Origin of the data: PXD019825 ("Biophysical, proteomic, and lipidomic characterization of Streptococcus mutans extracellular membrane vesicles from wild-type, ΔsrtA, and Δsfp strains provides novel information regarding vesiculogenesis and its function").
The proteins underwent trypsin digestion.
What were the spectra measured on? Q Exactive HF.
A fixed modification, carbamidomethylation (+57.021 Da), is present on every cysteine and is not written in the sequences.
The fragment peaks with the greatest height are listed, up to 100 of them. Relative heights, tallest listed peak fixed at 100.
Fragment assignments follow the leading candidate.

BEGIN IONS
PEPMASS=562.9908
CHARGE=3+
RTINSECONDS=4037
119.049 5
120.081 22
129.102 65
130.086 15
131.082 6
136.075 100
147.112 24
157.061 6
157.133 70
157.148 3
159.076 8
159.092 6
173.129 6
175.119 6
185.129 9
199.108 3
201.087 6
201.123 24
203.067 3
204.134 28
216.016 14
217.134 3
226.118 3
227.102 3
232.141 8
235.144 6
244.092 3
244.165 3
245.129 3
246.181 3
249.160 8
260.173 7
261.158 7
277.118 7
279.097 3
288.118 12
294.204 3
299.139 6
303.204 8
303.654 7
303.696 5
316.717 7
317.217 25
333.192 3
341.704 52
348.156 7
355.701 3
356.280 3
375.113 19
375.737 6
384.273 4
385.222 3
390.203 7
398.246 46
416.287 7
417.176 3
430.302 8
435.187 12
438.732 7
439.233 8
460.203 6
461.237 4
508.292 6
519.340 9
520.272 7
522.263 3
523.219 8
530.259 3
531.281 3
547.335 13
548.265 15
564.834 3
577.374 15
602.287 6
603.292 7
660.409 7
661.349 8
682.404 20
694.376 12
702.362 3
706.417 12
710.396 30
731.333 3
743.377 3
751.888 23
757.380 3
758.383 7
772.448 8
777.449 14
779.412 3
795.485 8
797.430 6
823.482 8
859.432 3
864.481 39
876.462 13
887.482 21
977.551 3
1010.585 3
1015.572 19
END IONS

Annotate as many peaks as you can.
147.112,y(1)
204.134,y(2)
317.217,y(3)
430.302,y(4)
577.374,y(5)
706.417,y(6)
777.449,y(7)
864.481,y(8)
384.273,b(3)
547.335,b(4)
710.396,b(5)
355.701,b(5) 2+
823.482,b(6)
129.102,y(1)-H2O
130.086,y(1)-NH3
356.280,a(3)
519.340,a(4)
682.404,a(5)
795.485,a(6)
288.118,internal SAE
348.156,internal AEF
390.203,internal EFL
435.187,internal SAEF
461.237,internal AEFL
120.081,Imm-F
136.075,Imm-Y

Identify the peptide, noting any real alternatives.
RKVYYISAEFLIGK, 99%

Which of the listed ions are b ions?
b3, b4, b5 and b6.

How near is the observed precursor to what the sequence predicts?
Compared with the calculated m/z (562.9908), the error amounts to +0.1 ppm.

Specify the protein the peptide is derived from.
Alpha-1,4 glucan phosphorylase (glgP, A0AAX1K2T9), residues 50 to 63.

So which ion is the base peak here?
m/z 136.075 is identified as Imm-Y, representing the immonium ion of tyrosine.